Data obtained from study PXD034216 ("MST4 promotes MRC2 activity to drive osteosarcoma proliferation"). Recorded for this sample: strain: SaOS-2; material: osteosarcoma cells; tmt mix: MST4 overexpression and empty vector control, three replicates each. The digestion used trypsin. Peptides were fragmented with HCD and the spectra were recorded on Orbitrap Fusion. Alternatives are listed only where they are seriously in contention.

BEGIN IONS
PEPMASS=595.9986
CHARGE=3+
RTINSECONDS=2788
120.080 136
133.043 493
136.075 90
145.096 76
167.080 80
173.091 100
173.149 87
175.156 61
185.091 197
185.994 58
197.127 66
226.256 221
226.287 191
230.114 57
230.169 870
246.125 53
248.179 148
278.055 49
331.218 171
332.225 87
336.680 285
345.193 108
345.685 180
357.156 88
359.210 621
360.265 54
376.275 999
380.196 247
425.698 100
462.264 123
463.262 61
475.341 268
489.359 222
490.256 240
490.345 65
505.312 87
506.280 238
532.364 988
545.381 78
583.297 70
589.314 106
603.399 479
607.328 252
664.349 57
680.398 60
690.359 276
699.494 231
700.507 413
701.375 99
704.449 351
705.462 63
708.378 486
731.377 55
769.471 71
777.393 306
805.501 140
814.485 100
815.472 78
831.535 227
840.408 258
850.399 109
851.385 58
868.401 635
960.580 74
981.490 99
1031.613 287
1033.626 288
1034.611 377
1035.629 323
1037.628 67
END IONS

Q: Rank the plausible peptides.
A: (tmt)-EFTTC(cam)LTTAGVK(tmt) [confident, 99%]

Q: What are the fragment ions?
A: immonium F 120.080, immonium C(cam) 133.043, internal-TA-28 145.096, internal-TA 173.091, internal-TAG 230.114, tag ion 230.169, a1 331.218, b1 359.210, y1 376.275, y2 475.341, b2 506.280, y3 532.364, b3-18 589.314, y4 603.399, b3 607.328, b4-18 690.359, y5 704.449, b4 708.378, y6 805.501, a5 840.408, b5-18 850.399, b5 868.401, b6 981.490